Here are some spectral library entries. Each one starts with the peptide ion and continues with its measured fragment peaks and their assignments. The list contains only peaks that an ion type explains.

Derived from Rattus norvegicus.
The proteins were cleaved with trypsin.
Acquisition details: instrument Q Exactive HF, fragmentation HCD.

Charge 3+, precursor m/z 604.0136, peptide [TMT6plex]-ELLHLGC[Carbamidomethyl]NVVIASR
110.072 (rel. 100) = H immonium
175.119 (rel. 13) = y1
230.171 (rel. 27) = tag ion
333.189 (rel. 9) = y3
361.723 (rel. 48) = b4^2+
446.271 (rel. 14) = y4
472.296 (rel. 21) = b2
545.342 (rel. 28) = y5
583.815 (rel. 12) = b8^2+
585.383 (rel. 73) = b3
633.349 (rel. 10) = b9^2+
644.409 (rel. 13) = y6
722.444 (rel. 23) = b4
758.449 (rel. 15) = y7
918.480 (rel. 10) = y8
975.506 (rel. 44) = y9
1088.596 (rel. 14) = y10
Certainty: 99%

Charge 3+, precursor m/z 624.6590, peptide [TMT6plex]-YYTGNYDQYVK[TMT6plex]
101.072 (rel. 10) = Q immonium
136.076 (rel. 100) = Y immonium
230.171 (rel. 26) = tag ion
244.093 (rel. 8) = int(DQ)
279.097 (rel. 7) = int(YD)
376.276 (rel. 83) = y1
393.232 (rel. 9) = b1
475.346 (rel. 65) = y2
556.298 (rel. 16) = b2
638.410 (rel. 34) = y3
657.345 (rel. 17) = b3
714.371 (rel. 17) = b4
749.443 (rel. 11) = y4-NH3
766.464 (rel. 8) = y4
800.418 (rel. 8) = a5
828.410 (rel. 43) = b5
881.490 (rel. 4) = y5
991.473 (rel. 7) = b6
1106.505 (rel. 16) = b7
1234.559 (rel. 8) = b8
Certainty: 99%

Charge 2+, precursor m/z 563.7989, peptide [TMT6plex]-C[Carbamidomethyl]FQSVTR
112.087 (rel. 15) = R-NH3 immonium
120.081 (rel. 11) = F immonium
158.092 (rel. 21) = y1-NH3
175.119 (rel. 100) = y1
230.171 (rel. 81) = tag ion
259.140 (rel. 20) = y2-NH3
554.800 (rel. 14) = prec-H2O^2+
665.331 (rel. 11) = b3
737.392 (rel. 11) = y6
752.364 (rel. 18) = b4
851.428 (rel. 11) = b5
952.477 (rel. 14) = b6
Certainty: 95%

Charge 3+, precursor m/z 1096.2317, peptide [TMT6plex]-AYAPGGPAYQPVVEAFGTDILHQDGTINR
101.071 (rel. 9) = Q immonium
136.076 (rel. 56) = Y immonium
169.134 (rel. 20) = int(PV-CO)
175.119 (rel. 10) = y1
197.129 (rel. 26) = int(PV)
292.130 (rel. 15) = int(YQ)
296.197 (rel. 18) = int(PVV)
301.208 (rel. 10) = b1
425.241 (rel. 26) = int(PVVE)
464.271 (rel. 21) = b2
470.734 (rel. 14) = y8^2+
496.277 (rel. 11) = int(PVVEA)
535.308 (rel. 76) = b3
560.316 (rel. 57) = y5
675.343 (rel. 17) = y6
689.383 (rel. 12) = b5
746.404 (rel. 64) = b6
803.401 (rel. 27) = y7
914.495 (rel. 81) = b8
940.460 (rel. 39) = y8
1041.536 (rel. 21) = y19^2+
1053.546 (rel. 22) = y9
1077.558 (rel. 47) = b9
1166.631 (rel. 15) = y10
1205.616 (rel. 100) = b10
1281.658 (rel. 11) = y11
1382.703 (rel. 11) = y12
1439.724 (rel. 35) = y13
1586.791 (rel. 24) = y14
1657.834 (rel. 16) = y15
1786.883 (rel. 14) = y16
2082.069 (rel. 15) = y19
Certainty: 99%

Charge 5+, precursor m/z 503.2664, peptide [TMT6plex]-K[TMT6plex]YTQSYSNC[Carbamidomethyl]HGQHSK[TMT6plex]
110.072 (rel. 81) = H immonium
136.076 (rel. 100) = Y immonium
230.171 (rel. 40) = tag ion
376.275 (rel. 34) = y1
426.276 (rel. 22) = b3^2+
461.757 (rel. 19) = y6^2+
463.310 (rel. 59) = y2
490.306 (rel. 42) = b4^2+
524.816 (rel. 31) = b5-H2O^2+
533.822 (rel. 88) = b5^2+
600.369 (rel. 14) = y3
615.355 (rel. 15) = b6^2+
633.804 (rel. 15) = y9-NH3^2+
642.311 (rel. 37) = y9^2+
658.874 (rel. 13) = b7^2+
Certainty: 99%